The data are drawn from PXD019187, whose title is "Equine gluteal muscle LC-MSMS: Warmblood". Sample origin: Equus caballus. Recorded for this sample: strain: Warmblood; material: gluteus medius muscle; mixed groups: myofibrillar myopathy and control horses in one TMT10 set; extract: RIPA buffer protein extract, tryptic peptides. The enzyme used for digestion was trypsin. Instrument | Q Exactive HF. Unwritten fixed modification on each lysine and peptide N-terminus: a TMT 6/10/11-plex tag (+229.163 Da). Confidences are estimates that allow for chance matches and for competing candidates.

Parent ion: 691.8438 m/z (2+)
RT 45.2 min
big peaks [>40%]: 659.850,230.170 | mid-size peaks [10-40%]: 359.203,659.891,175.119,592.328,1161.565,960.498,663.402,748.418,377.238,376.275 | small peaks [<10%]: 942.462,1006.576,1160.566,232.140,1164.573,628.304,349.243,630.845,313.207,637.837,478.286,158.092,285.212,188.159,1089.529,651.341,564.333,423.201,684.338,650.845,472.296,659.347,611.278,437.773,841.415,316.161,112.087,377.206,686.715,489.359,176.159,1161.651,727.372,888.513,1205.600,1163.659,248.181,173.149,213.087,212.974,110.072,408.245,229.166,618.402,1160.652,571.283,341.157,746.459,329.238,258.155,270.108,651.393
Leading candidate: FTNVGPDTM[+15.9949]R
P(correct): 0.99
Alternative assignments: none in contention
Monoisotopic mass: 1381.6863 Da
Precursor mass error: -9.6 ppm
Bonds covered: 6 of 9
From protein: Fibronectin (FN1, Q28377)
Protein's organism: Equus caballus
Precursor neutral mass: 1381.673 Da
Residues the ladder does not order: V4-G5, P6-D7, T8-M9
Assigned peaks: y1 +R 175.119 | y3 +TM[+15.9949] 423.201 | b1 +F 377.238 | b2 +T 478.286 | b3 +N 592.328 | b5 +VG 748.418 | b7 +PD 960.498 | y1-NH3 158.092 | y2-CH4SO 258.155 | y3-CH4SO 359.203 | y5-CH4SO 571.283 | y6-CH4SO 628.304 | y7-CH4SO 727.372 | y8-CH4SO 841.415 | y9-CH4SO 942.462 | a1 349.243 | a3 564.333 | precursor-CH4SO++ 659.850 | imm(R-NH3) 112.087 | tag ion 230.170